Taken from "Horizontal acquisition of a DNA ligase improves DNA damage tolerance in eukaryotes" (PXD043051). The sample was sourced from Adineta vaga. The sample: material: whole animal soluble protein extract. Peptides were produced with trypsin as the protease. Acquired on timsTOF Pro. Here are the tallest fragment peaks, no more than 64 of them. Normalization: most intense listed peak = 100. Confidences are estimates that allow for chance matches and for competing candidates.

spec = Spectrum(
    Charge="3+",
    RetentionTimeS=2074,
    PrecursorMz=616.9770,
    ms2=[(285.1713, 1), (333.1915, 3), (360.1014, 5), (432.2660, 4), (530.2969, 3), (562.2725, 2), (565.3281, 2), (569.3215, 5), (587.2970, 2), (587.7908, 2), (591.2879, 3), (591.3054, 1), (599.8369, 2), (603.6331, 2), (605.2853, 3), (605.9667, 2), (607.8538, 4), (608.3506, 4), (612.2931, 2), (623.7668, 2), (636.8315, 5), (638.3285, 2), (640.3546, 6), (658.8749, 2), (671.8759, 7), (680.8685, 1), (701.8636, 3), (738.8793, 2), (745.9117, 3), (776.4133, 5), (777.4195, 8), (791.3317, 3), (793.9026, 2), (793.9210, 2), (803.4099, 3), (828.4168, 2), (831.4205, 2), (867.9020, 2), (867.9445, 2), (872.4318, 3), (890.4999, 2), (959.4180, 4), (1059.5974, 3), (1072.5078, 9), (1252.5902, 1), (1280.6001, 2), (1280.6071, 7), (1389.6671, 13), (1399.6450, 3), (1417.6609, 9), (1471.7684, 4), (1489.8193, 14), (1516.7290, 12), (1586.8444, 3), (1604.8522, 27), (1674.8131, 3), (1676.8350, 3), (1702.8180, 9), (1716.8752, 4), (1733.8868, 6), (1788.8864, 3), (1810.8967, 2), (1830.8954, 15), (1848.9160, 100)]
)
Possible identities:
- DEDFQRPAIHAHVWK: 95%
PTMs: none
Monoisotopic mass: 1847.9067 Da
Mass error: +1.3 ppm
Peak annotations: y2+ (333.1915), y3+ (432.2660), y4+ (569.3215), y5+ (640.3546), y6+ (777.4195), y7+ (890.4999), y10++ (607.8538), y11++ (671.8759), y12+ (1489.8193), y13+ (1604.8522), y14+ (1733.8868), b3+ (360.1014), b6+ (791.3317), b8+ (959.4180), b9+ (1072.5078), b10++ (605.2853), b11+ (1280.6001), b12+ (1417.6609), b13+ (1516.7290), b14+ (1702.8180), y13-H2O+ (1586.8444), y13-H2O++ (793.9210), y14-NH3+ (1716.8752), b12-H2O+ (1399.6450), a12+ (1389.6671), a14+ (1674.8131), prec+ (1848.9160), y10++ isotope (608.3506)